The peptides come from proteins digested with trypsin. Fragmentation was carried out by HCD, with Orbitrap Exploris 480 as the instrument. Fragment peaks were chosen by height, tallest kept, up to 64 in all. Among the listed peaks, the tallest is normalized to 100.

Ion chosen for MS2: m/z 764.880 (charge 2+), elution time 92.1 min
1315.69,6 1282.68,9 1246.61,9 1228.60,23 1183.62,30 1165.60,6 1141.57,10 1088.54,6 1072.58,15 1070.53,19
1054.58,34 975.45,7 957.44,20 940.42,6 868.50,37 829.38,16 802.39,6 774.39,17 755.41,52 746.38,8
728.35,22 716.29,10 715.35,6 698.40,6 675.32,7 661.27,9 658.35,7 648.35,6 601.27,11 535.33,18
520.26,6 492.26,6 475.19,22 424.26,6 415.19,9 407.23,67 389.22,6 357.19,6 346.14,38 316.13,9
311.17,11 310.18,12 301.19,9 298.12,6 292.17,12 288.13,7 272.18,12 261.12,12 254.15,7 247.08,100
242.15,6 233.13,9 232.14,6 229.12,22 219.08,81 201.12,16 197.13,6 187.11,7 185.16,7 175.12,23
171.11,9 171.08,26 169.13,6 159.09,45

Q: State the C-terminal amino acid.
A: Lysine [K].

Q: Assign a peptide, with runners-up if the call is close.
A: DMVEWLGYKPYK
Match probability: 0.99
Competing matches: none found

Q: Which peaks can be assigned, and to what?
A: 310.18 y2+, 407.23 y3+, 535.33 y4+, 755.41 y6+, 868.50 y7+, 1054.58 y8+, 1183.62 y9+, 1282.68 y10+, 247.08 b2+, 346.14 b3+, 475.19 b4+, 661.27 b5+, 292.17 y2-H2O+, 389.22 y3-H2O+, 1165.60 y9-H2O+, 219.08 a2+, 171.11 int LG, 201.12 int VE-CO, 229.12 int VE, 233.13 int PY-CO, 261.12 int PY, 288.13 int EW-CO, 316.13 int EW, 357.19 int WLG, 520.26 int WLGY, 159.09 W immonium

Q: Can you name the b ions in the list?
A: b2, b3, b4 and b5.